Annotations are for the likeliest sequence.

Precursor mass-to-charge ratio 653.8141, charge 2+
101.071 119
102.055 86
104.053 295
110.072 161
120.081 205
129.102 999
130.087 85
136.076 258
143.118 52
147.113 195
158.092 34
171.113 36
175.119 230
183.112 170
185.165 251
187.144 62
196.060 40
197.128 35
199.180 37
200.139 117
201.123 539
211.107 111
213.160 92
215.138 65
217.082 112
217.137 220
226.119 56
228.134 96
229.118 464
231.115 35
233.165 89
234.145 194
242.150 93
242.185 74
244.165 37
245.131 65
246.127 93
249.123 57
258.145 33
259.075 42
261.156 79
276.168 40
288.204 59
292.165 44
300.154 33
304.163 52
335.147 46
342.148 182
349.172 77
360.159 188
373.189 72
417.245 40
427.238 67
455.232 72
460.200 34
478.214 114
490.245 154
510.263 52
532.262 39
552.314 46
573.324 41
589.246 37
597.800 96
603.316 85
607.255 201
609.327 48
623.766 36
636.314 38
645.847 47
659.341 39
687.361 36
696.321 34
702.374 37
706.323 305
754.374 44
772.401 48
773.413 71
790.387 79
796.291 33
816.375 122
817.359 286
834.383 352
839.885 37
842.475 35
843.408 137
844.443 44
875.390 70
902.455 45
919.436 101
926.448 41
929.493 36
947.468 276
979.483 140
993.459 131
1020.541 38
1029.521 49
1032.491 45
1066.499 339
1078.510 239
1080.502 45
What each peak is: 147.113 [y1]; 234.145 [y2]; 349.172 [y3]; 478.214 [y4]; 607.255 [y5]; 706.323 [y6]; 834.383 [y7]; 947.468 [y8]; 1078.510 [y9]; 229.118 [b2]; 360.159 [b3]; 129.102 [y1-18]; 130.087 [y1-17]; 460.200 [y4-18]; 589.246 [y5-18]; 816.375 [y7-18]; 817.359 [y7-17]; 211.107 [b2-18]; 342.148 [b3-18]; 455.232 [b4-18]; 102.055 [a1]; 201.123 [a2]; 373.189 [int. MIQ]; 101.071 [immonium Q]; 104.053 [immonium M]
Assignment: EVMIQVEEDSK
Conf.: 99%
Formula: C54H91N13O22S
Precursor error: +1.1 ppm
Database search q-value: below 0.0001
Precursor neutral mass: 1305.614 Da
Residues whose order the peaks leave open: E1-V2

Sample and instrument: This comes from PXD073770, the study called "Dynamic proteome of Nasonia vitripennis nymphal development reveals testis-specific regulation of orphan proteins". The biological source of the sample is Nasonia vitripennis. Peptides were generated by digestion with trypsin. Instrument for these spectra: Q Exactive HF.